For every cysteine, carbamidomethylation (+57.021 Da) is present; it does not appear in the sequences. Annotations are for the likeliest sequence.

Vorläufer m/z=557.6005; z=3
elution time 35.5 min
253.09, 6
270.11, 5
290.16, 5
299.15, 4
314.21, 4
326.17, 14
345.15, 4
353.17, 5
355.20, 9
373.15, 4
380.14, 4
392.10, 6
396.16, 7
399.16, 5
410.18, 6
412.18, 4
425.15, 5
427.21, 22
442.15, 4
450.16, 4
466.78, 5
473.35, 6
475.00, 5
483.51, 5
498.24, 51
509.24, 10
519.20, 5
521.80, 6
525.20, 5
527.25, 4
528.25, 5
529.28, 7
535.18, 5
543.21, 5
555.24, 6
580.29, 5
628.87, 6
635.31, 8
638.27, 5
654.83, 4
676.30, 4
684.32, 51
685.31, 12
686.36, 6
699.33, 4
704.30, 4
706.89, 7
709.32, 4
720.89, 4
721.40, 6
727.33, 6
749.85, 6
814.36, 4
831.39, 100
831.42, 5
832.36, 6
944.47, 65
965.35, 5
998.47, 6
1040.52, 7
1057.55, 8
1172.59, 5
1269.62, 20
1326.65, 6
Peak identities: int(HD) 253.09, int(DGP) 270.11, y3-NH3 410.18, y3 427.21, y4 498.24, y8++ 529.28, y10++ 635.31, y11-H2O++ 654.83, y5 684.32, a8 699.33, b8-H2O 709.32, b8 727.33, y13++ 749.85, y6-NH3 814.36, y6 831.39, y7 944.47, y8-NH3 1040.52, y8 1057.55, y9 1172.59, y10 1269.62, y11 1326.65
Shortlist:
* ATGDGPDIIFWAHDR (99%)
Elemental formula: C75H107N21O23; Error: -3.1 ppm; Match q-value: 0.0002; From protein: Maltose/maltodextrin-binding periplasmic protein (malE, P0AEY0); Position in protein: 78-92; Order taken from the database: A1-T2, G3-D4, H13-R15

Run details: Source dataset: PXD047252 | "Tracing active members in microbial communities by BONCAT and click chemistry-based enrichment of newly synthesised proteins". The study's record names Saccharomyces cerevisiae and Escherichia coli str. K-12 substr. W3110. Experimental condition: extract: newly synthesised protein eluate (amino acid-blocked streptavidin beads). Protein digestion was performed with trypsin. The measurements were made on Bruker Daltonics timsTOF series.